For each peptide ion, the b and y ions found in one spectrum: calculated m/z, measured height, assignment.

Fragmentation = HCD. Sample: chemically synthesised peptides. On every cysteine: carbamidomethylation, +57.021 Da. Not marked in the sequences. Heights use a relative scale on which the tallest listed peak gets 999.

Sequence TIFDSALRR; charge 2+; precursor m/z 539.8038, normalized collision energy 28
175.119 280 y1
215.139 270 b2
301.690 999 y5(2+)
331.220 20 y2
359.204 40 y6(2+)
362.207 30 b3
432.738 270 y7(2+)
444.304 20 y3
477.234 70 b4
489.280 80 y8(2+)
515.341 20 y4
602.373 150 y5
717.400 70 y6
864.469 180 y7
904.489 230 b8

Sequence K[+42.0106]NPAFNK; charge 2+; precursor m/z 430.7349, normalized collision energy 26
147.113 110 y1
240.134 330 y4(2+)
261.156 120 y2
285.156 420 b2
288.661 20 y5(2+)
408.224 100 y3
453.246 40 b4
479.261 80 y4
576.314 999 y5
600.314 20 b5
690.357 130 y6

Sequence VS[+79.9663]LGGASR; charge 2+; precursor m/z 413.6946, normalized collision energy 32
175.119 90 y1
262.151 30 y2
267.074 50 b2
333.188 30 y3
390.210 170 y4
447.231 999 y5
560.315 240 y6
727.313 30 y7